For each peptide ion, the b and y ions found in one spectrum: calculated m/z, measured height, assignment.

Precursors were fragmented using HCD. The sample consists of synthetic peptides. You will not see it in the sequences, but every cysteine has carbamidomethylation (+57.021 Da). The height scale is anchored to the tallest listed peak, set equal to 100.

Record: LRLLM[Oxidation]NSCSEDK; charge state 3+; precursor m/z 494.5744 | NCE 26
```text
1004.502 (1.0) = b8
986.355 (3.4) = y8
844.471 (8.9) = b7
839.320 (45.6) = y7
757.439 (25.5) = b6
725.277 (39.4) = y6
684.816 (4.9) = y11++
643.396 (48.9) = b5
638.245 (100.0) = y5
550.223 (0.8) = y9++
502.754 (1.1) = b8++
496.361 (88.3) = b4
493.681 (6.0) = y8++
478.214 (66.3) = y4
422.739 (40.3) = b7++
420.164 (1.1) = y7++
391.182 (7.7) = y3
383.277 (16.1) = b3
379.223 (9.9) = b6++
363.142 (7.6) = y6++
322.202 (31.1) = b5++
319.626 (6.5) = y5++
270.192 (13.4) = b2
262.140 (31.7) = y2
248.684 (4.8) = b4++
239.611 (2.1) = y4++
147.113 (13.0) = y1
```

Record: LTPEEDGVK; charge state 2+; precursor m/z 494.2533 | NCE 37
```text
874.415 (3.2) = y8
773.368 (88.8) = y7
676.315 (62.9) = y6
547.272 (39.6) = y5
437.711 (1.7) = y8++
418.230 (21.8) = y4
387.187 (100.0) = y7++
303.203 (44.9) = y3
246.181 (4.5) = y2
215.139 (28.9) = b2
147.113 (31.2) = y1
```

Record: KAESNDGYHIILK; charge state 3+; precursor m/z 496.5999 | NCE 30
```text
1159.611 (8.1) = y10
1002.428 (8.2) = b9
865.369 (20.5) = b8
843.509 (10.6) = y7
786.487 (7.8) = y6
702.305 (10.4) = b7
680.349 (83.2) = y12++
671.344 (42.5) = b12++
645.284 (29.1) = b6
644.830 (34.0) = y11++
623.424 (39.6) = y5
614.801 (67.5) = b11++
580.309 (42.8) = y10++
558.259 (83.1) = b10++
536.793 (13.6) = y9++
501.717 (100.0) = b9++
486.365 (28.9) = y4
479.771 (5.9) = y8++
422.258 (64.9) = y7++
416.214 (5.5) = b4
393.747 (5.3) = y6++
373.281 (23.0) = y3
329.182 (10.7) = b3
323.146 (5.6) = b6++
312.216 (37.8) = y5++
260.197 (35.3) = y2
200.139 (10.6) = b2
187.144 (6.9) = y3++
147.113 (78.0) = y1
```

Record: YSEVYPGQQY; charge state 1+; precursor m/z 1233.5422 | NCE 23
```text
1070.479 (0.2) = y9
1052.468 (7.2) = b9
983.447 (0.7) = y8
924.410 (7.2) = b8
854.404 (1.5) = y7
796.351 (0.8) = b7
755.336 (20.4) = y6
739.330 (1.2) = b6
642.277 (2.6) = b5
592.273 (100.0) = y5
495.220 (0.3) = y4
479.214 (1.5) = b4
438.198 (0.7) = y3
380.145 (0.4) = b3
310.140 (0.4) = y2
251.103 (0.1) = b2
182.081 (0.1) = y1
```